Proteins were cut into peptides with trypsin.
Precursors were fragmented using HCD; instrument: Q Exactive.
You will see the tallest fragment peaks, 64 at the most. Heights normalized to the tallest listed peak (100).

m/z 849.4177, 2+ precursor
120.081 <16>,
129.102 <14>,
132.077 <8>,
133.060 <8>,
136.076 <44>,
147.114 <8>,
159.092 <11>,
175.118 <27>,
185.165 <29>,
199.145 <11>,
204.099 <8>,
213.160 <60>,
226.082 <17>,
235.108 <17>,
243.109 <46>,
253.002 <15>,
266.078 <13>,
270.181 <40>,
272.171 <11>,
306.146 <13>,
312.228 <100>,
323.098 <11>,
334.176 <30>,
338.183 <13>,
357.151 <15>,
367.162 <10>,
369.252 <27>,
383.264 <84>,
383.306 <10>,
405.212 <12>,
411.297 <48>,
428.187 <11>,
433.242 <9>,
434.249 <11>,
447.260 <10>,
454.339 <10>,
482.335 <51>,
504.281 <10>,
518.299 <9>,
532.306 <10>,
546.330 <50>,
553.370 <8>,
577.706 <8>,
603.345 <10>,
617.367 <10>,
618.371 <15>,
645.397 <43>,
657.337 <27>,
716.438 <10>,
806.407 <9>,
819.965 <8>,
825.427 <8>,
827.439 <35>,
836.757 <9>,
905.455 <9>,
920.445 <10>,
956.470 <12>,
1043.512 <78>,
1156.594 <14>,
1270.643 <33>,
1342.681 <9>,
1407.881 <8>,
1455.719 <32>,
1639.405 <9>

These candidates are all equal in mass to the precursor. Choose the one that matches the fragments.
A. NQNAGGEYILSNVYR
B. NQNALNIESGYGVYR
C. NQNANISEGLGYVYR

(C)

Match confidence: 99%
Fragment annotation: 175.118 y1, 338.183 y2, 657.337 y5, 827.439 y7, 956.470 y8, 1043.512 y9, 1156.594 y10, 1270.643 y11, 1455.719 y13, 243.109 b2, 357.151 b3, 428.187 b4, 226.082 b2-NH3, 334.176 internal LGY, 433.242 internal LGYV, 136.076 immonium Y